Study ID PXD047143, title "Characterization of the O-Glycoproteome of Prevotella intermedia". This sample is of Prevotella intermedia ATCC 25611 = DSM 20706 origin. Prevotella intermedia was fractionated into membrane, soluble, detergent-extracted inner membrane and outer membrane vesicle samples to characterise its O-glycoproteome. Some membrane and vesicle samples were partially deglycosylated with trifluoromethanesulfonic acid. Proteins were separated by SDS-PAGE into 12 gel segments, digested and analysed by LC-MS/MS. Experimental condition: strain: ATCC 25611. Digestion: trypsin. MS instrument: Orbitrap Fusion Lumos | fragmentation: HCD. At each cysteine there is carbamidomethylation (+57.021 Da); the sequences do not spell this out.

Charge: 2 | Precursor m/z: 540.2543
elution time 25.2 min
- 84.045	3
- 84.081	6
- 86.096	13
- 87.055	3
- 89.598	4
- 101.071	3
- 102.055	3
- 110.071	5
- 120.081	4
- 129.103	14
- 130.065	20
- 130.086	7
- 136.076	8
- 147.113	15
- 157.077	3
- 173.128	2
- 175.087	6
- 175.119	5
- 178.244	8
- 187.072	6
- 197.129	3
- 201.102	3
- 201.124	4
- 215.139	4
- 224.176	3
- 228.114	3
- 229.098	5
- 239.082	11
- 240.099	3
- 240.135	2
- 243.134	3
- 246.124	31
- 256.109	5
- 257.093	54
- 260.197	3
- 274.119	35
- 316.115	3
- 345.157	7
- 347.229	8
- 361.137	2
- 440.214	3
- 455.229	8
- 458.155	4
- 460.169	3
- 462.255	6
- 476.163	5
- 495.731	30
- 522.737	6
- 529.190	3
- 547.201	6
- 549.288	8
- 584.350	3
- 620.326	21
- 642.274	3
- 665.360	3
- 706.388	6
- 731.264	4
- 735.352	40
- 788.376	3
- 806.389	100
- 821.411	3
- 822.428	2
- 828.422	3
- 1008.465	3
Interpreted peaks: y1 at 147.11, y2 at 260.20, y3 at 347.23, y4 at 462.26, y5 at 549.29, y6 at 620.33, y7 at 735.35, y8 at 806.39, y9 at 1008.47, b2 at 274.12, b3 at 345.16, y1-H2O at 129.10, y1-NH3 at 130.09, y8-H2O at 788.38, y9-H2O²⁺ at 495.73, b2-H2O at 256.11, a2 at 246.12, SI-CO internal at 173.13, AD internal at 187.07, SI internal at 201.12, ASDS internal at 361.14, K-NH3 immonium at 84.08, L/I immonium at 86.10
Proposed peptide: AW[Oxidation]ADASDSIK
Probability correct: 0.90
Formula: C46H70N12O18
Mass error: +0.9 ppm
Matched intensity: 61%
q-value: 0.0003
Source protein: Alkyl hydroperoxide reductase C (ahpC, A0A0H5B3W0)
Position in protein: 82-91
Organism: Prevotella intermedia
Observed mass: 1078.494 Da
Order not fixed by the main ion series: none